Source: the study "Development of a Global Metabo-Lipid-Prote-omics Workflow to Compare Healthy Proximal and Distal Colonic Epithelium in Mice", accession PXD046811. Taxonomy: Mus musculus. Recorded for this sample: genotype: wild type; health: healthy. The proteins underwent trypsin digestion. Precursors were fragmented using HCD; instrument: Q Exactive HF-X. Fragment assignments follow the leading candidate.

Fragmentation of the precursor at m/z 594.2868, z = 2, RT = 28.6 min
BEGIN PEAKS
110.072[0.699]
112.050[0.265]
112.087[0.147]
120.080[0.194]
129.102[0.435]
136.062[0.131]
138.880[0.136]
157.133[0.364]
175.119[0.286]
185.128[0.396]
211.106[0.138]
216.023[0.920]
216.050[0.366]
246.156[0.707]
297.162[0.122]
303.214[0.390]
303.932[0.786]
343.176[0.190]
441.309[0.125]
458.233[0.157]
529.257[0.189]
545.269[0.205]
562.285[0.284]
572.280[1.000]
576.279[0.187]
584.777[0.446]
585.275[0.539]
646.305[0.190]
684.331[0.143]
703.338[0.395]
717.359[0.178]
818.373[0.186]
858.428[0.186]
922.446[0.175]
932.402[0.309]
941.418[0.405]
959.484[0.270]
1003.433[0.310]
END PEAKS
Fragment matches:
175.119 → y1 +R
458.233 → y4 +PGE
545.269 → y5 +S
646.305 → y6 +T
703.338 → y7 +G
818.373 → y8 +D
932.402 → y9 +N
1003.433 → y10 +A
185.128 → b2 +AL
343.176 → y3-H2O
157.133 → a2
585.275 → parent-H2O 2+
112.087 → imm R-NH3
Best hit: ALANDGTSPGER (prob. 0.99)
Modifications: none
Theoretical neutral mass: 1186.5578 Da
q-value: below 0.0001
Observed mass: 1186.559 Da
Order not shown by the fragments: A1-L2, P9-E11